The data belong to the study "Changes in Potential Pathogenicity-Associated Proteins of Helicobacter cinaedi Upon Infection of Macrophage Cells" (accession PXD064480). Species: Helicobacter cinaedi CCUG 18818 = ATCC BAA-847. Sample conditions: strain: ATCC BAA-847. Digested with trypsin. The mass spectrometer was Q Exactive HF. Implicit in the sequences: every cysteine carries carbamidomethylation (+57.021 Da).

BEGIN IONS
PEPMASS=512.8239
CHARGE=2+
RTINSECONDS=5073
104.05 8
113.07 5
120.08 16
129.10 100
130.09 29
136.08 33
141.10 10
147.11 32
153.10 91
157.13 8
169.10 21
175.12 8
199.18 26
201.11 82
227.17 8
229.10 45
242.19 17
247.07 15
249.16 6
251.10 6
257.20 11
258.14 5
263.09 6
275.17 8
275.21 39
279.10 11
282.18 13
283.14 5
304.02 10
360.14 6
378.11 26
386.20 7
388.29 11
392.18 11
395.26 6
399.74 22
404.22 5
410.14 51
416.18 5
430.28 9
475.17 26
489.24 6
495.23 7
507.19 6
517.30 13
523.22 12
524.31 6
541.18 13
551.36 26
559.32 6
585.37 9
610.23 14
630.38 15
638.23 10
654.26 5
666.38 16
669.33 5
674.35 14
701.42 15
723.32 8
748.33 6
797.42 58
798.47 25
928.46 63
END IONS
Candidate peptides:
1) ILPAILEQK | 0.99
Elemental formula: C48H85N11O13
Precursor mass error: +0.4 ppm
Matched intensity: 26%
Bond coverage: 7 of 8
Source protein: Proline--tRNA ligase (proS, A0AAI8MNU5)
Species: Helicobacter cinaedi
Precursor neutral mass: 1023.633 Da
Stretches of unproven order: none
Peak identities:
129.10 y1-H2O
130.09 y1-NH3
147.11 y1
199.18 a2
227.17 b2
258.14 y2-NH3
275.17 y2
386.20 y3-H2O
395.26 b4
399.74 y7^2+
404.22 y3
517.30 y4
630.38 y5
701.42 y6
798.47 y7